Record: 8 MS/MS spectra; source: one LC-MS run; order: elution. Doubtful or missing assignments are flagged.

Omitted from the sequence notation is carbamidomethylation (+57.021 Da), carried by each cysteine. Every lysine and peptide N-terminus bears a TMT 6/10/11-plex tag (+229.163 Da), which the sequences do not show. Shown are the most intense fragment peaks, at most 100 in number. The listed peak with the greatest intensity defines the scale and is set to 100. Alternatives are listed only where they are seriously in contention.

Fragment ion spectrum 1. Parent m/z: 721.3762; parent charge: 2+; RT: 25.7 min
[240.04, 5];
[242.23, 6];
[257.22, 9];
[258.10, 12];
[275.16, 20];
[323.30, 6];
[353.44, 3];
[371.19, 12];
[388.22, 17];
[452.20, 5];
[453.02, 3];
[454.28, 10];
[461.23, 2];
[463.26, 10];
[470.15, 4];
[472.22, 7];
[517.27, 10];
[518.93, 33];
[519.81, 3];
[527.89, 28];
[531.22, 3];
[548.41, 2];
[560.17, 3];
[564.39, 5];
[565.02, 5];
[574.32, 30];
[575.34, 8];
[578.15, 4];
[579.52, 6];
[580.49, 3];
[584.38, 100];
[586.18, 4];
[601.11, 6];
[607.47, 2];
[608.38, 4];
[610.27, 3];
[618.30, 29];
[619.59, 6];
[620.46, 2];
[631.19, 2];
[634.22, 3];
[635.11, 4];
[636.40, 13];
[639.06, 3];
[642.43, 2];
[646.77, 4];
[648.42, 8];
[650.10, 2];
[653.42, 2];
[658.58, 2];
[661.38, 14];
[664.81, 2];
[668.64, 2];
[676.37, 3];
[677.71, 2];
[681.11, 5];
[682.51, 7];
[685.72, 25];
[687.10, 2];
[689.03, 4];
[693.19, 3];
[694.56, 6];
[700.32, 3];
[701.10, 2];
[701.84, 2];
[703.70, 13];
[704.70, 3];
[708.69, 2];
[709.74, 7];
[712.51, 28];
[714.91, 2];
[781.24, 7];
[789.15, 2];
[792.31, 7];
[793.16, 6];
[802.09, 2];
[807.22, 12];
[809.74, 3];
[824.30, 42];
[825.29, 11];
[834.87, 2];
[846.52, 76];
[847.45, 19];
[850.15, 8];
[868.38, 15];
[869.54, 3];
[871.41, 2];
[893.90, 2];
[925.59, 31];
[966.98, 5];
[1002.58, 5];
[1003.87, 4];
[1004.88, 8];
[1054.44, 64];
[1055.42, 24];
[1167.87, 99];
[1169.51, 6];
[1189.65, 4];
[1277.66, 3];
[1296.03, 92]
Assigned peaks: none made
Assignment: no confident match

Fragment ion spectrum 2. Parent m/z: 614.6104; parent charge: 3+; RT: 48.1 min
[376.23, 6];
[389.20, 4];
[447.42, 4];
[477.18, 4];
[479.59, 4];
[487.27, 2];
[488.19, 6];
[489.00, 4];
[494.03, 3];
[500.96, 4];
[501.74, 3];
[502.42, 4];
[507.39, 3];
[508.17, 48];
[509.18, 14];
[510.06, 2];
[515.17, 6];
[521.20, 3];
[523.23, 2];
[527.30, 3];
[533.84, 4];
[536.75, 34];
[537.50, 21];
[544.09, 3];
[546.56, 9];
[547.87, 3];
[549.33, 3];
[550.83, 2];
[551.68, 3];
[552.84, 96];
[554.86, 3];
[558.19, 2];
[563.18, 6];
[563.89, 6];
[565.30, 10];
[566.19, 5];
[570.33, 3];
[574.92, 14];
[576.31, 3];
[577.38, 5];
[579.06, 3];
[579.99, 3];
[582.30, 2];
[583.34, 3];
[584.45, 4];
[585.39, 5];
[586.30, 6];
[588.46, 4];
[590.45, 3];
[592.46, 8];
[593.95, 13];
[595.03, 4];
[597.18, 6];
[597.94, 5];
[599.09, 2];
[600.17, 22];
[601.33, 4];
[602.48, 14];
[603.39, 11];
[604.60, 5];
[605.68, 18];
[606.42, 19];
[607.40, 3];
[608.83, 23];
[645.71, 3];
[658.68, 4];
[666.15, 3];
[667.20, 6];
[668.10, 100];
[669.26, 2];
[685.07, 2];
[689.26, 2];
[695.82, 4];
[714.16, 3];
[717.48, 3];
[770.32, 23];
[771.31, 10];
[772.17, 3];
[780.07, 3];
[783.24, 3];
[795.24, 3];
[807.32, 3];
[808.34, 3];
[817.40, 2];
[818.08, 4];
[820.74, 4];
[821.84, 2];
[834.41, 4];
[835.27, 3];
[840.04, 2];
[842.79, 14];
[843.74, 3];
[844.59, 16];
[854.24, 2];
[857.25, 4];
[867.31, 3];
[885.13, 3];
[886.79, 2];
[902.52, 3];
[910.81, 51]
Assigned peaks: none made
Assignment: unidentified

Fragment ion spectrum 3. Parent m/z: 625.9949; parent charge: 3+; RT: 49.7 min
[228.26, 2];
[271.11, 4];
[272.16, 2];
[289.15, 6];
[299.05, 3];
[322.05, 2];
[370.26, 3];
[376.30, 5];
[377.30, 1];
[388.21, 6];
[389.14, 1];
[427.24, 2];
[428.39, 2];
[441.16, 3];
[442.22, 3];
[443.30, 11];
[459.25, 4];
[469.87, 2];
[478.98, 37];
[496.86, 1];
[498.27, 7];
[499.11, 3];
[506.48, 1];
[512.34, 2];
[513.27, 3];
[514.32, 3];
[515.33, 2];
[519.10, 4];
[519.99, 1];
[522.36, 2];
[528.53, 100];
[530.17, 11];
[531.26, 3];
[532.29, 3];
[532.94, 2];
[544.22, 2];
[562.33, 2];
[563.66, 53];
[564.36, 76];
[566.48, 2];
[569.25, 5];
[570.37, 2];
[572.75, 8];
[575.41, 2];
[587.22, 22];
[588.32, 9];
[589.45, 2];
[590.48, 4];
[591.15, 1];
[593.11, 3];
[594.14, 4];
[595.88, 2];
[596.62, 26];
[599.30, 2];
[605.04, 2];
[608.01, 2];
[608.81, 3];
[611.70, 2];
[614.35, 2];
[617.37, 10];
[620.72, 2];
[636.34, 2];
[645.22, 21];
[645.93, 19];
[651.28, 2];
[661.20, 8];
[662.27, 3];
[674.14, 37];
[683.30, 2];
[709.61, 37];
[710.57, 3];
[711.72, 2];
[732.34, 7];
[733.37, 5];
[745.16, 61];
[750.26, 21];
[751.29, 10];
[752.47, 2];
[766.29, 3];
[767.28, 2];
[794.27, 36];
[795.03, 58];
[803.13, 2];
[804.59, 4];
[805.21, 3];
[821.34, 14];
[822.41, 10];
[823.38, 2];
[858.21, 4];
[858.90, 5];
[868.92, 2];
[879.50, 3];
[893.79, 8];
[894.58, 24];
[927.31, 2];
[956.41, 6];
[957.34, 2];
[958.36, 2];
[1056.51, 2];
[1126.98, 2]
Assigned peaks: none made
Assignment: unidentified

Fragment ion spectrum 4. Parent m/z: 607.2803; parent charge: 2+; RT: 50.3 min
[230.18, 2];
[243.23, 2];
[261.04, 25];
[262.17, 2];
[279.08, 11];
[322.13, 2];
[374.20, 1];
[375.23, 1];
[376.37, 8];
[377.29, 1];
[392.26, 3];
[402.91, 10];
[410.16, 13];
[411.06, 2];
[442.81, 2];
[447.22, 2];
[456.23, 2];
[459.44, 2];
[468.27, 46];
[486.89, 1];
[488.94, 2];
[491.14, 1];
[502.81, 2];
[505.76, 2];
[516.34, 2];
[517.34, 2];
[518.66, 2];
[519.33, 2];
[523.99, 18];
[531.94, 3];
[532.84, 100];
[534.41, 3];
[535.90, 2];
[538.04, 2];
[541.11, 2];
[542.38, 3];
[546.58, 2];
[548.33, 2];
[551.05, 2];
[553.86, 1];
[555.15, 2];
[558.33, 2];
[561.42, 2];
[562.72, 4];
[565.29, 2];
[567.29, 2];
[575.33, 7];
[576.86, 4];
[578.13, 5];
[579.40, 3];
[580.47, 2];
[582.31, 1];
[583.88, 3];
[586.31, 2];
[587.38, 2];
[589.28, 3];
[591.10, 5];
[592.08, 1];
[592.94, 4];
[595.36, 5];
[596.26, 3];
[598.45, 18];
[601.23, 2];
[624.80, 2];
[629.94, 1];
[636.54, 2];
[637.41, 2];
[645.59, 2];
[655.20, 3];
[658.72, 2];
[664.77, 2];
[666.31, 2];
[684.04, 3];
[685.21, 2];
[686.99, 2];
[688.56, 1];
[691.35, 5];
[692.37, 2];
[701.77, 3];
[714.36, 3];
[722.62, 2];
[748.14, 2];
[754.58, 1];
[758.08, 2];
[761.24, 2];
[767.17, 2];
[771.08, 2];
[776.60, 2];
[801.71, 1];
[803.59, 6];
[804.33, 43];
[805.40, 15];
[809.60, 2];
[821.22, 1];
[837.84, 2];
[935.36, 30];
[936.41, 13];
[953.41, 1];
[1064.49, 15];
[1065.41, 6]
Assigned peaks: none made
Assignment: no peptide assigned

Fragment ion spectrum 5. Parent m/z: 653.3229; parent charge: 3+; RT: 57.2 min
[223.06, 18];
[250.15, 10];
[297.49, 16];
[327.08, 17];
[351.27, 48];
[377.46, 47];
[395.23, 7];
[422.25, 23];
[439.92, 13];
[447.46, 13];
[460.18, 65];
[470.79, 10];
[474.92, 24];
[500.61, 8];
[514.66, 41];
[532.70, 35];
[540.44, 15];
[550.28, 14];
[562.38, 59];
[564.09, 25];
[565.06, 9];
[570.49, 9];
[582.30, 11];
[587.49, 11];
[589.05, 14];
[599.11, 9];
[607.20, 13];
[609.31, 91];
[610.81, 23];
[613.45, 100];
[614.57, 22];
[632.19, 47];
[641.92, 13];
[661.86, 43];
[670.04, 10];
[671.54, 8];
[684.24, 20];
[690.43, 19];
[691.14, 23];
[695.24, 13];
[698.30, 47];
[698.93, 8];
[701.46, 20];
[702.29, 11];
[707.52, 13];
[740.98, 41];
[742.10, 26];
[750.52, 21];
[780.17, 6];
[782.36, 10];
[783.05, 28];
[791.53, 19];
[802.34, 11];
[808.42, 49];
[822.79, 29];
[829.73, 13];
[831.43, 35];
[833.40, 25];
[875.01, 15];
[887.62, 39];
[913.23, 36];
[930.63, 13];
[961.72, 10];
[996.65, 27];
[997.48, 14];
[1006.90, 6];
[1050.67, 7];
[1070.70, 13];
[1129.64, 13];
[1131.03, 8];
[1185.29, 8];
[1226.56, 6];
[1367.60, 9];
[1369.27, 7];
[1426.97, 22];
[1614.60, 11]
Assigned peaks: none made
Assignment: unidentified

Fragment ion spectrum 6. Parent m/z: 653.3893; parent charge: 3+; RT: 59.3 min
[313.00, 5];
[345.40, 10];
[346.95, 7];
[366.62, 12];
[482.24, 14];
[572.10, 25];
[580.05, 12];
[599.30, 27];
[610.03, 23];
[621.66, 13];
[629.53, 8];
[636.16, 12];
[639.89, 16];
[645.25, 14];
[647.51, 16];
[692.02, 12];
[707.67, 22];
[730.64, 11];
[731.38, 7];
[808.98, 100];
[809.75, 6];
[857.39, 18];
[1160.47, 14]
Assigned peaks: none made
Assignment: no peptide assigned

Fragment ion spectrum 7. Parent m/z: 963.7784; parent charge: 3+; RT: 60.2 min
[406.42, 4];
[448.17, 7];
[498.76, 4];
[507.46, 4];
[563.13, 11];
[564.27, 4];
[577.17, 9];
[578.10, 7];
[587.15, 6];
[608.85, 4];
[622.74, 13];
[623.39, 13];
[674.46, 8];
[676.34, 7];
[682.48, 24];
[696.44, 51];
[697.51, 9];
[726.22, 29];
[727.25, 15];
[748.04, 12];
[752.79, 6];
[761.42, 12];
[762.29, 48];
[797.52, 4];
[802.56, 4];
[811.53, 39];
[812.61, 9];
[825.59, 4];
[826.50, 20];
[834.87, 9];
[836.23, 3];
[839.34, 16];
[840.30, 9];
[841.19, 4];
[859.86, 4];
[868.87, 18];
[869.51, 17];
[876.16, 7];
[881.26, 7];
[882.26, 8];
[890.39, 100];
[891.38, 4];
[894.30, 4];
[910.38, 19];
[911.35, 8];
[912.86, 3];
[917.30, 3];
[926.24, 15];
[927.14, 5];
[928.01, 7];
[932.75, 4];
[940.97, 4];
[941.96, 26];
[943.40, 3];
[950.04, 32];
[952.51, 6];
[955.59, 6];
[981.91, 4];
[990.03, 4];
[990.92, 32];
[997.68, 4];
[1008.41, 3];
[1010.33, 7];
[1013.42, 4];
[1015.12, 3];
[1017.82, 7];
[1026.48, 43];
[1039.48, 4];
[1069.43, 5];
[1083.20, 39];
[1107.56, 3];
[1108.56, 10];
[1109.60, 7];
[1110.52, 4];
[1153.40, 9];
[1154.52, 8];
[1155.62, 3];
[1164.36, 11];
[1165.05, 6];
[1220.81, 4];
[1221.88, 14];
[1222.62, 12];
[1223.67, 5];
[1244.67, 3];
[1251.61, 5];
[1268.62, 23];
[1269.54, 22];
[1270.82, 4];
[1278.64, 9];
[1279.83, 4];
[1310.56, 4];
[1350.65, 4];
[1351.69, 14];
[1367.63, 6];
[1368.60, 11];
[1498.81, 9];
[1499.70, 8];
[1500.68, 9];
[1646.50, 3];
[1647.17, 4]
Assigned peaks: none made
Assignment: unknown

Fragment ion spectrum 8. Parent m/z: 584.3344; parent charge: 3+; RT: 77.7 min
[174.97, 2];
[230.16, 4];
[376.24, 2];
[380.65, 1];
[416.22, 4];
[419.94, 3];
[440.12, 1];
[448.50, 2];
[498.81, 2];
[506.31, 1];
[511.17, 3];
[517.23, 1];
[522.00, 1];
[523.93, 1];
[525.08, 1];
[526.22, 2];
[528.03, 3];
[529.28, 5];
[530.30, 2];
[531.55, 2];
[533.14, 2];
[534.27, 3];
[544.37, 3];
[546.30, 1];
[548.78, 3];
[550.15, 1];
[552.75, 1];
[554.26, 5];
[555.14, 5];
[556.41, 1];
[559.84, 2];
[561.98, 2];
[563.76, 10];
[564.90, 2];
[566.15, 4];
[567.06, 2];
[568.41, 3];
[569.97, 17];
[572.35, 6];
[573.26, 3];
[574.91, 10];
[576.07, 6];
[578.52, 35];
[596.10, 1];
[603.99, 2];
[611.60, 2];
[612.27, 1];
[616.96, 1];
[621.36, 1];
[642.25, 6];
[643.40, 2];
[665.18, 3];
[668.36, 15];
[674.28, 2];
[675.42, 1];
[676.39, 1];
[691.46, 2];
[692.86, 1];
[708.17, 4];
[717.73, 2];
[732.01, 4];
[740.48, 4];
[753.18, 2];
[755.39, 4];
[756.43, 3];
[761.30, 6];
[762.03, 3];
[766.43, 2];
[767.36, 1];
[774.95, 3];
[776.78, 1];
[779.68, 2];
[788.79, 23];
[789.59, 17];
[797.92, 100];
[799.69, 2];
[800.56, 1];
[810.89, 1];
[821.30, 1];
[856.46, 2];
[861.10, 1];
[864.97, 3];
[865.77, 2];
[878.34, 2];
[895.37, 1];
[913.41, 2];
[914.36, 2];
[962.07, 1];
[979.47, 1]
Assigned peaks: none made
Assignment: none found

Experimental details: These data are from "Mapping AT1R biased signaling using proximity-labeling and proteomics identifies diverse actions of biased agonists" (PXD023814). This one is from Homo sapiens. Sample details: material: cells (streptavidin-enriched proximity-labeled proteins); genotype: doxycycline-inducible AT1R-APEX overexpression; extract: biotin-streptavidin enrichment; method: TMT multiplexed labeling, Orbitrap. The protein sample was treated with trypsin for digestion. The peptide ions were fragmented by CID. Fragments were measured at unit resolution, so match them within 0.5 m/z.